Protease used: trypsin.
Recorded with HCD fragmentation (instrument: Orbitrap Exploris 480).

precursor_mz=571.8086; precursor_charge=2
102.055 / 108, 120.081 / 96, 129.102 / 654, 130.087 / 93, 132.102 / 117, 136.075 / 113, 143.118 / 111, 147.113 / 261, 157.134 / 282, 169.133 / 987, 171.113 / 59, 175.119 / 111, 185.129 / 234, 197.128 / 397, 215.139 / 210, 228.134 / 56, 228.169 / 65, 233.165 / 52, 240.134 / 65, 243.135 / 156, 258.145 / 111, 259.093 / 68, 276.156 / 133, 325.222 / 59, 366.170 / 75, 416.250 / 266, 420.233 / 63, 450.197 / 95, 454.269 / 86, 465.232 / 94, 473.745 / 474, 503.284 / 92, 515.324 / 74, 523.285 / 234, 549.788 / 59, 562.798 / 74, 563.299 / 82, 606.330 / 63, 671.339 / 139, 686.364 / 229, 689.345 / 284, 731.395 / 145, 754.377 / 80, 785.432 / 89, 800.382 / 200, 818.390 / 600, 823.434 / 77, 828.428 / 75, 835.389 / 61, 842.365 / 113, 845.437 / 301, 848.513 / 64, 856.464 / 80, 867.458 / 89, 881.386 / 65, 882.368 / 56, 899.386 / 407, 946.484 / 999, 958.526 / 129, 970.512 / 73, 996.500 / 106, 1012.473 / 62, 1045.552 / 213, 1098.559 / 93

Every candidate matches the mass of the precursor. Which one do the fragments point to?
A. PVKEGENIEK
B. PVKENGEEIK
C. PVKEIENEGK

The answer is A.

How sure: high
Ion assignments: [(147.11, "y1"), (276.16, "y2"), (503.28, "y4"), (689.35, "y6"), (818.39, "y7"), (946.48, "y8"), (473.75, "y8 2+"), (1045.55, "y9"), (523.29, "y9 2+"), (197.13, "b2"), (325.22, "b3"), (454.27, "b4"), (754.38, "b7"), (867.46, "b8"), (996.50, "b9"), (129.10, "y1-H2O"), (130.09, "y1-NH3"), (258.15, "y2-H2O"), (671.34, "y6-H2O"), (800.38, "y7-H2O"), (465.23, "y8-NH3 2+"), (169.13, "a2"), (562.80, "p-H2O 2+"), (563.30, "p-NH3 2+"), (215.14, "int IE-CO"), (228.13, "int NI"), (228.17, "int VK"), (243.14, "int IE"), (102.06, "immonium E")]